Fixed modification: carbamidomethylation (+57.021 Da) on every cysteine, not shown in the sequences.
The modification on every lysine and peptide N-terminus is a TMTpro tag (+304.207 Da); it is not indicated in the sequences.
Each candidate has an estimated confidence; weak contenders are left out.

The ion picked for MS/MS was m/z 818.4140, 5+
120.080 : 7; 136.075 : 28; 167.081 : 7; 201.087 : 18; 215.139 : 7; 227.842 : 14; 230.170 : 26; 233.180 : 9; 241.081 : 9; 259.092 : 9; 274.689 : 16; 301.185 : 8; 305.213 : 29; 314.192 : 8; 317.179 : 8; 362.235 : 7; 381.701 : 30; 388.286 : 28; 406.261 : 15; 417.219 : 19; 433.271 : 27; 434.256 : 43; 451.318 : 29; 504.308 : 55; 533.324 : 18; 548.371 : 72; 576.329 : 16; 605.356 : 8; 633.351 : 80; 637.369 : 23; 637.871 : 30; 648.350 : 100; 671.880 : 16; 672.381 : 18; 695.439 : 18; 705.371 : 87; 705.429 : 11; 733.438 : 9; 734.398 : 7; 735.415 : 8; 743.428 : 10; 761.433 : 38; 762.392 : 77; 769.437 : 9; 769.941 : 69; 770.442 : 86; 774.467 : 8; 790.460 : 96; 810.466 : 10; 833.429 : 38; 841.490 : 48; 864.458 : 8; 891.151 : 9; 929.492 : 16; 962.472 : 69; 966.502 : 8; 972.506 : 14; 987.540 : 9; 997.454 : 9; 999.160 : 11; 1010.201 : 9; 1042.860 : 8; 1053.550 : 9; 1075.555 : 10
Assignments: 451.32 -> y1 +K, 548.37 -> y2 +P, 274.69 -> y2++, 695.44 -> y3 +F, 810.47 -> y4 +D, 1053.55 -> y6 +QD, 743.43 -> y7++ +K, 841.49 -> y9++ +PV, 705.43 -> y10+++ +K, 1042.86 -> y18+++, 362.24 -> b1 +G, 433.27 -> b2 +A, 504.31 -> b3 +A, 633.35 -> b4 +E, 762.39 -> b5 +E, 833.43 -> b6 +A, 962.47 -> b7 +E, 1075.56 -> b8 +L, 605.36 -> a4, 734.40 -> a5, 987.54 -> internal PVKQDD, 120.08 -> F immonium, 305.21 -> cleaved tag
Sequence: GAAEEAELEDS[Phospho]DDEEKPVKQDDFPK
Confidence: 0.99
Alternatives: none in contention
Backbone bonds with an ion: 16 of 24
Measured neutral mass: 4087.034 Da
Residues the ladder does not order: E9-E15, P17-V18, Q20-D21

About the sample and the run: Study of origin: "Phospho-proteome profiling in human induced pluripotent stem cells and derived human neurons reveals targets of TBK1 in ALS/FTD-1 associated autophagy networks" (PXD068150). Sample organism: Homo sapiens. Sample conditions: method: TMTpro 18-plex, Orbitrap HCD MS2. Proteins were cut into peptides with trypsin. Frag. method: HCD.